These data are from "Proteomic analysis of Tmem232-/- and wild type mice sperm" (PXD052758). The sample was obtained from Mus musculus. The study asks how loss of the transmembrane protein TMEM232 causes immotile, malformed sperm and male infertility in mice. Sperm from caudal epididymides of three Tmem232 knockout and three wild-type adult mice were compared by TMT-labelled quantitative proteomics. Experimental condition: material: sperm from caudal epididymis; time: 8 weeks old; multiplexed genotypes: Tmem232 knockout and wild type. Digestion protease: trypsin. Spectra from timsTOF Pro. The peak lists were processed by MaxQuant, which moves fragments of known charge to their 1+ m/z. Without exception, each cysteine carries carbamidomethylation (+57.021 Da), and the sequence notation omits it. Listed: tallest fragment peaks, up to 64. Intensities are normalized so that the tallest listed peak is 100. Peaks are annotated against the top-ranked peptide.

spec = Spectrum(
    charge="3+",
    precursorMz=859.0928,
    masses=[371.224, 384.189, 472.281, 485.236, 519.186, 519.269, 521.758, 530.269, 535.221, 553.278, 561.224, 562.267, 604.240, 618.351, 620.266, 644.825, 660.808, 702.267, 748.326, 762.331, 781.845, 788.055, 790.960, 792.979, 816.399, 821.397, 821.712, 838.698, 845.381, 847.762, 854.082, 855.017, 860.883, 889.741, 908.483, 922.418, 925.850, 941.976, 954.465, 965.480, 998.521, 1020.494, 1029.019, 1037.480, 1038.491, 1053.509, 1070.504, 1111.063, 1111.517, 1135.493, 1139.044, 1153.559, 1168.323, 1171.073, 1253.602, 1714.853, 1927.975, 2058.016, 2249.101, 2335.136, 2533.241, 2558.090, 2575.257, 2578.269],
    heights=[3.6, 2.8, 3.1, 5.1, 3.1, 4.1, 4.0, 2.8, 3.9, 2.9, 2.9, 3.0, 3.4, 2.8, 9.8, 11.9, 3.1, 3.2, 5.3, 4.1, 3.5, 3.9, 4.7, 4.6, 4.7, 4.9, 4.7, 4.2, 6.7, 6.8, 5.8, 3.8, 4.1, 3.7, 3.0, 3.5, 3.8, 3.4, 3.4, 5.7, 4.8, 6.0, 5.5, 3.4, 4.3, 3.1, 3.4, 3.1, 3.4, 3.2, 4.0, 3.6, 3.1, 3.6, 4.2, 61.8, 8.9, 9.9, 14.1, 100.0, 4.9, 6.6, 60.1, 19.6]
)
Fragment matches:
mz,ion
644.825,y10++
762.331,b7
821.397,y21+++
1020.494,y8-H2O
1029.019,y17++
1038.491,y8
1139.044,y19++
1714.853,y14
1927.975,y16
2575.257,prec
Call: IQGGYENVPTIDIHMNQITFER [0.90]
Calculated monoisotopic mass: 2574.2537 Da
Bonds covered: 8 of 21
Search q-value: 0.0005